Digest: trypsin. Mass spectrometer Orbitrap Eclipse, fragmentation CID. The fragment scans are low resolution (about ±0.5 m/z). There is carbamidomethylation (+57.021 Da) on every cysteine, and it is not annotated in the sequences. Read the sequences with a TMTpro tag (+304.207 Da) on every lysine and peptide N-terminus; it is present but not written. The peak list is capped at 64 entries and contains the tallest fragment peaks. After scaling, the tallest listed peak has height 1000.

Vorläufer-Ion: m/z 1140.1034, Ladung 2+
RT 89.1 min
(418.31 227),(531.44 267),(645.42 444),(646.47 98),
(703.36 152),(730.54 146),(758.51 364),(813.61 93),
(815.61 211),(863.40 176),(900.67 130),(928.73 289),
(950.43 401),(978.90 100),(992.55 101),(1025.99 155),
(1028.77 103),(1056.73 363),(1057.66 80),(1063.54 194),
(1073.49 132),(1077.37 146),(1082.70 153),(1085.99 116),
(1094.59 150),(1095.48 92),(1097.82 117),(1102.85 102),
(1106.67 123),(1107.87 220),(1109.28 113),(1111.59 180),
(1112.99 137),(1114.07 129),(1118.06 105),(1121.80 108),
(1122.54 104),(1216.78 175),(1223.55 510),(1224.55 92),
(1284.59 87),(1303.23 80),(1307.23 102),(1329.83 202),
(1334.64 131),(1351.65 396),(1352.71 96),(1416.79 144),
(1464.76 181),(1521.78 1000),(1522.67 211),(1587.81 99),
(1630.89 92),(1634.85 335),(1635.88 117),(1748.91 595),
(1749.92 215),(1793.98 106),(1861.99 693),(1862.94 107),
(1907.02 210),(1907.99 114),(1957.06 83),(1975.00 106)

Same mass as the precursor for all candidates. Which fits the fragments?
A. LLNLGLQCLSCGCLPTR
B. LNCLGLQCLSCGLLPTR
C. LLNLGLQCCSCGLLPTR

Candidate A, LLNLGLQCLSCGCLPTR. Matched ions (b and y): 23 for A, 5 for B and 18 for C.

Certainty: confident
Labelled peaks: 703.36 is y6 | 863.40 is y7 +C | 950.43 is y8 +S | 1063.54 is y9 +L | 1223.55 is y10 +C | 1351.65 is y11 +Q | 1464.76 is y12 +L | 1521.78 is y13 +G | 1634.85 is y14 +L | 1748.91 is y15 +N | 1861.99 is y16 +L | 418.31 is b1 +L | 531.44 is b2 +L | 645.42 is b3 +N | 758.51 is b4 +L | 815.61 is b5 +G | 928.73 is b6 +L | 1056.73 is b7 +Q | 1216.78 is b8 +C | 1329.83 is b9 +L | 1416.79 is b10 +S | 1793.98 is b13 +CGC | 1907.02 is b14 +L | 1334.64 is y11-NH3 | 730.54 is a4 | 900.67 is a6 | 1028.77 is a7 | 1057.66 is b7 isotope | 1224.55 is y10 isotope | 1352.71 is y11 isotope | 1522.67 is y13 isotope | 1635.88 is y14 isotope | 1749.92 is y15 isotope | 1862.94 is y16 isotope | 1907.99 is b14 isotope